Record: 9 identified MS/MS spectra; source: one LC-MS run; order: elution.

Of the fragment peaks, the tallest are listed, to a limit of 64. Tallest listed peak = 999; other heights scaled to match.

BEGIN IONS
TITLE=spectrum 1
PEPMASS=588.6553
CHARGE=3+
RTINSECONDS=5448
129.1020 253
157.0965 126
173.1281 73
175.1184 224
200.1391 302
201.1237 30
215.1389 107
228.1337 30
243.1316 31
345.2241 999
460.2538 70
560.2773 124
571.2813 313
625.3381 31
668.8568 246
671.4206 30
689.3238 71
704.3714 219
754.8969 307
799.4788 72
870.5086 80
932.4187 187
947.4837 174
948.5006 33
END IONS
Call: GVVTASAGNHAQGLALAAR [firm]
PTMs: none | Elemental formula: C74H126N26O24 | Protein's organism: Pseudomonas putida | Neutral mass: 1762.944 Da | Order not fixed by the main ion series: G1-V2, A7-H10, G13-A18
Matched peaks: 175.1184 -> y1 +R, 671.4206 -> y7, 799.4788 -> y8 +Q, 870.5086 -> y9 +A, 625.3381 -> y13 2+, 668.8568 -> y14 2+ +S, 704.3714 -> y15 2+ +A, 754.8969 -> y16 2+ +T, 157.0965 -> b2 +GV, 129.1020 -> a2, 173.1281 -> int. VT-CO, 201.1237 -> int. VT

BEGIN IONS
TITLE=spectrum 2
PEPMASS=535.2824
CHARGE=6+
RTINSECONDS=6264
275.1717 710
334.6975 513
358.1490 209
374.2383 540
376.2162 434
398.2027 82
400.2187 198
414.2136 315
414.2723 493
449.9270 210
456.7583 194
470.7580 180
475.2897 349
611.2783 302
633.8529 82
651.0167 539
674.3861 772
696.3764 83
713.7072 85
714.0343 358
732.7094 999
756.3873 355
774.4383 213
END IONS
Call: GYHKPIMLAGGMGNIREDHVQKGEITVGAK [good]
PTMs: none | Elemental formula: C139H228N42O41S2 | Protein's organism: Pseudomonas putida | Neutral mass: 3205.651 Da | Order not fixed by the main ion series: G1-H3, K4-I6, G11-M12, G13-D18, H19-K22, G23-I25, G28-K30
Matched peaks: 275.1717 -> y3 +GAK, 374.2383 -> y4 +V, 475.2897 -> y5 +T, 774.4383 -> y8 +GEI, 633.8529 -> y12 2+, 651.0167 -> y18 3+, 713.7072 -> y20 3+ +GM, 732.7094 -> y21 3+ +G, 756.3873 -> y22 3+ +A, 358.1490 -> b3 +GYH, 696.3764 -> b6 +KPI, 414.2136 -> b7 2+ +M, 470.7580 -> b8 2+ +L

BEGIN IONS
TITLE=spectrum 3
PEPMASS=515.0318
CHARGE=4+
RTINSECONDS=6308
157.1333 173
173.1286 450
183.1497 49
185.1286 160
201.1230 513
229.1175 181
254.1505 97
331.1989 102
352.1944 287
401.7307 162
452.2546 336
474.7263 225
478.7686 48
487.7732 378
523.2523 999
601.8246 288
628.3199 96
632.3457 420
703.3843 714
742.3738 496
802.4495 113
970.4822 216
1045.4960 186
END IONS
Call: KLAEENGIDLATVAGTGKGGR [good]
PTMs: none | Elemental formula: C86H149N27O31 | Protein's organism: Pseudomonas putida | Neutral mass: 2056.098 Da | Order not fixed by the main ion series: K1-G7, G15-R21
Matched peaks: 632.3457 -> y7, 703.3843 -> y8 +A, 352.1944 -> y8 2+, 802.4495 -> y9 +V, 401.7307 -> y9 2+, 452.2546 -> y10 2+ +T, 487.7732 -> y11 2+ +A, 601.8246 -> y13 2+ +DL, 742.3738 -> b7, 970.4822 -> b9 +ID, 628.3199 -> b12 2+ +LAT, 478.7686 -> y11-H2O 2+, 157.1333 -> int. LA-CO, 173.1286 -> int. TV-CO, 185.1286 -> int. LA, 201.1230 -> int. TV, 229.1175 -> int. ID

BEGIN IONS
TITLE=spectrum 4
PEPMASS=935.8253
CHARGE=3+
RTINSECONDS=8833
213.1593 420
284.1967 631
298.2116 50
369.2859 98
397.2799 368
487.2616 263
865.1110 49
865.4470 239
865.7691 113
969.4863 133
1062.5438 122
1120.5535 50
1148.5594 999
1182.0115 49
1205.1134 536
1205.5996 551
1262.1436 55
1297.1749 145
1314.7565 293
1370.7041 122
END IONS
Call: VLALLGDSVTTDHISPAGNIKTDSPAGR [good]
PTMs: none | Elemental formula: C120H201N35O42 | Protein's organism: Pseudomonas putida | Neutral mass: 2804.454 Da | Order not fixed by the main ion series: V1-L2, G6-D7, S8-V9, T10-I14, S15-D23, S24-R28
Matched peaks: 487.2616 -> y5, 1370.7041 -> y14, 969.4863 -> y19 2+, 1062.5438 -> y21 2+ +SV, 1148.5594 -> y23 2+ +GD, 1205.1134 -> y24 2+ +L, 1297.1749 -> y26 2+ +AL, 865.1110 -> y26 3+, 213.1593 -> b2 +VL, 284.1967 -> b3 +A, 397.2799 -> b4 +L, 369.2859 -> a4, 298.2116 -> int. LAL

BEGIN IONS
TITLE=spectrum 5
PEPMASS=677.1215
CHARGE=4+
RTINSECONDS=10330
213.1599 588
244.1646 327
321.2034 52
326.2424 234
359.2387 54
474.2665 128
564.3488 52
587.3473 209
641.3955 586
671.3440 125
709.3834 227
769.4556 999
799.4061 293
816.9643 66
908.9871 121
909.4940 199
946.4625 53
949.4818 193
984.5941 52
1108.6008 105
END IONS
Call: GRVVGSDQFLTKPFSKEELLDAIR [good]
PTMs: none | Elemental formula: C121H197N33O37 | Protein's organism: Pseudomonas putida | Neutral mass: 2704.457 Da | Order not fixed by the main ion series: G1-D7, L10-K12, P13-L19, A22-R24
Matched peaks: 359.2387 -> y3 +AIR, 474.2665 -> y4 +D, 587.3473 -> y5 +L, 709.3834 -> y12 2+, 671.3440 -> b7, 799.4061 -> b8 +Q, 946.4625 -> b9 +F

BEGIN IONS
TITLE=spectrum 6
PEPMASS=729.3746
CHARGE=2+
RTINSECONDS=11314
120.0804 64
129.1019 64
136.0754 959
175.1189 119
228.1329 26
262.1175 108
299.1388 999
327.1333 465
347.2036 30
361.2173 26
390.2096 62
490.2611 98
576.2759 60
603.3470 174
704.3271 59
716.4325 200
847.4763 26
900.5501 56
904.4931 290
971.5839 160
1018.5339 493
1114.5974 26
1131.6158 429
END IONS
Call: YYLNGMLLEVSR [firm]
PTMs: none | Elemental formula: C66H104N16O19S | Protein's organism: Pseudomonas putida | Neutral mass: 1456.735 Da | Order not fixed by the main ion series: V10-S11
Matched peaks: 175.1189 -> y1 +R, 361.2173 -> y3 +VS, 490.2611 -> y4 +E, 603.3470 -> y5 +L, 716.4325 -> y6 +L, 847.4763 -> y7 +M, 904.4931 -> y8 +G, 1018.5339 -> y9 +N, 1131.6158 -> y10 +L, 327.1333 -> b2 +YY, 1114.5974 -> y10-NH3, 299.1388 -> a2, 228.1329 -> int. LN, 136.0754 -> immonium Y

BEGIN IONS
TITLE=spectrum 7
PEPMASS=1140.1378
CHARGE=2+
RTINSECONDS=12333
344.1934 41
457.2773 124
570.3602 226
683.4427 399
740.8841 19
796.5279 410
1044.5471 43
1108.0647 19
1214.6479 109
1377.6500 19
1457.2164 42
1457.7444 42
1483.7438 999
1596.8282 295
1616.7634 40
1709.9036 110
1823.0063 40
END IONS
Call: SKQILILPGDGIGPEIMAEAVK [good]
PTMs: none | Elemental formula: C102H175N25O31S | Protein's organism: Pseudomonas putida | Neutral mass: 2278.261 Da | Order not fixed by the main ion series: S1-Q3, P8-D10, G11-I12, G13-K22
Matched peaks: 1044.5471 -> y10, 1214.6479 -> y12 +GI, 1483.7438 -> y15 +PGD, 1596.8282 -> y16 +L, 1709.9036 -> y17 +I, 1823.0063 -> y18 +L, 344.1934 -> b3 +SKQ, 457.2773 -> b4 +I, 570.3602 -> b5 +L, 683.4427 -> b6 +I, 796.5279 -> b7 +L

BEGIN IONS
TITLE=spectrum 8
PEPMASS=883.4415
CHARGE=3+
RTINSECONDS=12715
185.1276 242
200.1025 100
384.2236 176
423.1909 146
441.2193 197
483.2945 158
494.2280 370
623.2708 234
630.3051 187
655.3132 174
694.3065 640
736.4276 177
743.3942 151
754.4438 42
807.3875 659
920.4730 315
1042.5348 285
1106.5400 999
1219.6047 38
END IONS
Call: AIAQVGTISANSDNSIGEIIAEAM(ox)EK [good]
PTMs: oxidation on M24 | Elemental formula: C110H186N30O43S | Protein's organism: Pseudomonas putida | Neutral mass: 2647.303 Da | Order not fixed by the main ion series: A1-I2, A3-Q4, G6-I8, S9-I16, G17-E18, M24-K26
Matched peaks: 423.1909 -> y3 +M(ox)EK, 494.2280 -> y4 +A, 623.2708 -> y5 +E, 694.3065 -> y6 +A, 807.3875 -> y7 +I, 920.4730 -> y8 +I, 1106.5400 -> y10 +GE, 185.1276 -> b2 +AI, 384.2236 -> b4 +AQ, 483.2945 -> b5 +V, 754.4438 -> b8 +GTI, 630.3051 -> y6-CH4SO, 743.3942 -> y7-CH4SO, 1042.5348 -> y10-CH4SO, 736.4276 -> b8-H2O, 200.1025 -> int. AQ

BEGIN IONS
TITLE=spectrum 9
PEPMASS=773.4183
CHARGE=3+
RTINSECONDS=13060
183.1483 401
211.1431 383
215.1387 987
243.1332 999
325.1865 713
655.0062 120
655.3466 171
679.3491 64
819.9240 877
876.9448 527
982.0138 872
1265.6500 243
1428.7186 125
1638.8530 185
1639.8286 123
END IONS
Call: ELLPLNPLYSEELKNYLNR [good]
PTMs: none | Elemental formula: C106H168N26O32 | Protein's organism: Pseudomonas putida | Neutral mass: 2317.233 Da | Order not fixed by the main ion series: E1-L2, P4-L5, P7-L8, S10-K14, N15-R19
Matched peaks: 679.3491 -> y5, 1265.6500 -> y10, 1428.7186 -> y11 +Y, 1638.8530 -> y13 +PL, 819.9240 -> y13 2+, 876.9448 -> y14 2+ +N, 982.0138 -> y16 2+ +PL, 243.1332 -> b2 +EL, 215.1387 -> a2, 183.1483 -> int. LP-CO, 211.1431 -> int. LP, 325.1865 -> int. PLN

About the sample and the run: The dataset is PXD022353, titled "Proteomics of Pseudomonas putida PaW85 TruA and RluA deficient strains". Organism: Pseudomonas putida KT2440. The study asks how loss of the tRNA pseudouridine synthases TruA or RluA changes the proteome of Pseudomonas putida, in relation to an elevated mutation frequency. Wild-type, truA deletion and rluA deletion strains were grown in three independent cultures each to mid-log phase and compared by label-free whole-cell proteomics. Sample conditions: strain: PaW85 (KT2440 isogenic); material: whole cells; genotype: wild type; medium: M9 glucose + casamino acids; time: mid-log phase. Digestion of the proteins employed trypsin. Recorded on LTQ Orbitrap XL.